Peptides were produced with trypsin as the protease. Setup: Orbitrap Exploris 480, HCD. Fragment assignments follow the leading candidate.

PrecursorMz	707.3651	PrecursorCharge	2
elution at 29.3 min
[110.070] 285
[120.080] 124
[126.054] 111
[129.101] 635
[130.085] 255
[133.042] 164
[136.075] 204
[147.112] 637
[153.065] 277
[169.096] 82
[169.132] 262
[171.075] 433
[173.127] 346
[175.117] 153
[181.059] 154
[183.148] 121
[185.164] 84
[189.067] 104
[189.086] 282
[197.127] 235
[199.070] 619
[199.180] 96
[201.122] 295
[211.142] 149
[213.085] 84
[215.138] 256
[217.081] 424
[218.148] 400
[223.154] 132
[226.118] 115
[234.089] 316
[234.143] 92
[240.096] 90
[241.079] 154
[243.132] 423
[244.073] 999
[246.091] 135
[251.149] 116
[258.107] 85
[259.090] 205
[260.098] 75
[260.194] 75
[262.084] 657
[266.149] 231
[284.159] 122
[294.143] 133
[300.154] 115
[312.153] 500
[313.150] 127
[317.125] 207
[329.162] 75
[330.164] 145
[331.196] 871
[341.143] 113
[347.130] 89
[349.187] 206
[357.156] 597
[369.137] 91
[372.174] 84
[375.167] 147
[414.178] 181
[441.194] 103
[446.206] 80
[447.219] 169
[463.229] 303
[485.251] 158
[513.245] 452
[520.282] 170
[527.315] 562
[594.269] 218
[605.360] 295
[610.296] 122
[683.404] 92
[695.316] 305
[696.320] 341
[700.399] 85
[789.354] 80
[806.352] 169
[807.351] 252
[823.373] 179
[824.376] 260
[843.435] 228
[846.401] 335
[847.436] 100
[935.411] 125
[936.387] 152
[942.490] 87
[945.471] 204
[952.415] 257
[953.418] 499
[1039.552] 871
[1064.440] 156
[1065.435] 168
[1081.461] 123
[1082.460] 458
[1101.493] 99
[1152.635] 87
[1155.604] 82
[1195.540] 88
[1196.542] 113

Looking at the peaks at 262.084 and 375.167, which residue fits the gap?
gap=113.083; residue=leucine or isoleucine (L/I); residue mass=113.084

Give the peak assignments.
b2-H2O (244.073), y3 (331.196), y10 (1039.552), b2 (262.084), y1 (147.112), y1-H2O (129.101), b3-H2O (357.156), y5 (527.315), int. PVC(cam)GV (513.245), a2 (234.089), y1-NH3 (130.085), int. VPS-H2O (266.149), y8 (843.435), int. VC(cam)G (317.125), int. PVC(cam)G (414.178), y10^2 (520.282), a1 (133.042), b3 (375.167), int. PVC(cam)GVP (610.296), int. VPS (284.159), y7 (683.404), y2 (234.143), y11 (1152.635)

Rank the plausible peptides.
C(cam)TIPVC(cam)GVPVPSK (confidence 0.99)
Probable second peptide in the scan: ESLEEQTMNMAK, charge 2, m/z 705.81; its peaks: b2 (217.081), y2 (218.148), b3 (330.164), y3 (349.187), y4 (463.229), y5 (594.269), y6 (695.316), y7 (823.373), y8 (952.415), y9 (1081.461)